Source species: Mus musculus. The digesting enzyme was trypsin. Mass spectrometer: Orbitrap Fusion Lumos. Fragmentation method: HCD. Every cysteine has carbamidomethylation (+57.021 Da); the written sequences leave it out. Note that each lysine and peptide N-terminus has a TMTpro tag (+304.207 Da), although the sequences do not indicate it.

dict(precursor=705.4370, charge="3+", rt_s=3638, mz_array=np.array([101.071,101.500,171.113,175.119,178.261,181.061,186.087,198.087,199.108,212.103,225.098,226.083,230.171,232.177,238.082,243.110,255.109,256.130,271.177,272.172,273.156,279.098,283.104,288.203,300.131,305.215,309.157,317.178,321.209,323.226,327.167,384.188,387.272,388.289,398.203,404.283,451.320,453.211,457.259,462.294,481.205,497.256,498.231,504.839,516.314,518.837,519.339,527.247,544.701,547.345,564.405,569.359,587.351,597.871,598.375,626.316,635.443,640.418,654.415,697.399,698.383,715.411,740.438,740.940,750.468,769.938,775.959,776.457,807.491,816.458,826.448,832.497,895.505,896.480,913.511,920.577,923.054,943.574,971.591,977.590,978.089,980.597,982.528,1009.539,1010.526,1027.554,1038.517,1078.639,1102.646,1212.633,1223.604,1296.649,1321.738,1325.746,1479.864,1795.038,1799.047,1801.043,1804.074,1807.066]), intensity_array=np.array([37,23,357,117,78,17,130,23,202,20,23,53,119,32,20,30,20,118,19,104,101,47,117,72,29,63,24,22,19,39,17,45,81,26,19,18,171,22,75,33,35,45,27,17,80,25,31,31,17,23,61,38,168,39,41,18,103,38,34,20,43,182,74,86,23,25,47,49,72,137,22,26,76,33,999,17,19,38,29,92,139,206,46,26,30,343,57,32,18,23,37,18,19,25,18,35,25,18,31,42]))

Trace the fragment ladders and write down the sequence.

The precursor appears at m/z 705.4370 with charge 3+; its neutral mass is 2113.289 Da.

y ions: C-terminus first, starting mass water plus a proton (19.018):
y1 451.320: +432.302 = K(+304.21)
y2 564.405: +113.085 = L/I
y3 635.443: +71.038 = A
y4 750.468: +115.025 = a gap consistent with D
y5 807.491: +57.023 = G
y6 920.577: +113.086 = L/I
y7 977.590: +57.013 = G
y8 1078.639: +101.049 = T
Spacing between the final y ion and MH+: 1035.66 = a gap (residues unknown)

These singly charged ions give only part of the sequence: [1035.66 Da]TGLG[115.025 Da]ALK. I and L are not distinguished.

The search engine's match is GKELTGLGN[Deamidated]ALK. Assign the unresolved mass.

1035.66 Da is [TMTpro]-GK[TMTpro]EL, whose residues add up to 1035.657.
115.025 Da is N[Deamidated], whose residues add up to 115.027.
The whole peptide comes to 2113.293 Da, against 2113.289 measured.

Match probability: 0.99
Explained peaks: 305.215 (intact tag); 451.320 (y1); 462.294 (b3^2); 518.837 (b4^2); 519.339 (b4^2 13C); 564.405 (y2); 569.359 (b5^2); 597.871 (b6^2); 598.375 (b6^2 13C); 635.443 (y3); 654.415 (b7^2); 740.438 (b9^2); 740.940 (b9^2 13C); 750.468 (y4); 775.959 (b10^2); 776.457 (b10^2 13C); 807.491 (y5); 832.497 (b11^2); 920.577 (y6); 977.590 (y7); 1078.639 (y8); 1479.864 (b9)